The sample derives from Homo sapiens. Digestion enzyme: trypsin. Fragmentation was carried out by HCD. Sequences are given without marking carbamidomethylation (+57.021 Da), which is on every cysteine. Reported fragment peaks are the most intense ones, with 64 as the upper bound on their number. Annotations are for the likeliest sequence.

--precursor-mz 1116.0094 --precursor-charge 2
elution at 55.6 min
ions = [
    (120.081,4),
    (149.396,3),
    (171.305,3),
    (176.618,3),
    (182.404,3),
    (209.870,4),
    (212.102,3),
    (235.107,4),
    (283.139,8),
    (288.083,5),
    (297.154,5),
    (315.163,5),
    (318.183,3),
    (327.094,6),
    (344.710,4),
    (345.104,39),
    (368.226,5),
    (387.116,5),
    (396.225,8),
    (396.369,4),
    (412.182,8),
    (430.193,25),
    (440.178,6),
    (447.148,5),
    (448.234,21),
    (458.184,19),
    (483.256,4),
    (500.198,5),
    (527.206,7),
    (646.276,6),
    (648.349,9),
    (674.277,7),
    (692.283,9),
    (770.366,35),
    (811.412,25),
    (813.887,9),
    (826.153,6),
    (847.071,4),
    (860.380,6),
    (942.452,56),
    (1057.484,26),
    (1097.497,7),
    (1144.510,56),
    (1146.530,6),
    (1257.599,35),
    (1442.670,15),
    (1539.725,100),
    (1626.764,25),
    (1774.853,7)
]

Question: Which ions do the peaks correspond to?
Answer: y4+ 448.234; y6+ 648.349; y7+ 811.412; y8+ 942.452; y9+ 1057.484; y10+ 1144.510; y11+ 1257.599; y14+ 1442.670; y15+ 1539.725; y15++ 770.366; y16+ 1626.764; y16++ 813.887; b3+ 288.083; b4+ 345.104; b5+ 458.184; b7+ 692.283; b4-H2O+ 327.094; b5-H2O+ 440.178; b7-H2O+ 674.277; a5+ 430.193; internal PGG 212.102; internal FS 235.107; internal PGGA 283.139; internal GIF 318.183; internal PGGAI 396.225; internal PGGAIS 483.256; F immonium 120.081

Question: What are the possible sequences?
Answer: DGDGIFSPGGAISN(deam)MYSIMAAR
Chance of being right: 99%

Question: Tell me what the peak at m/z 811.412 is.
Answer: The ion y7+ gives the peak at m/z 811.412; it corresponds to the last 7 residues (YSIMAAR), charge 1+.

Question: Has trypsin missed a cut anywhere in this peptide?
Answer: Missed sites: 0.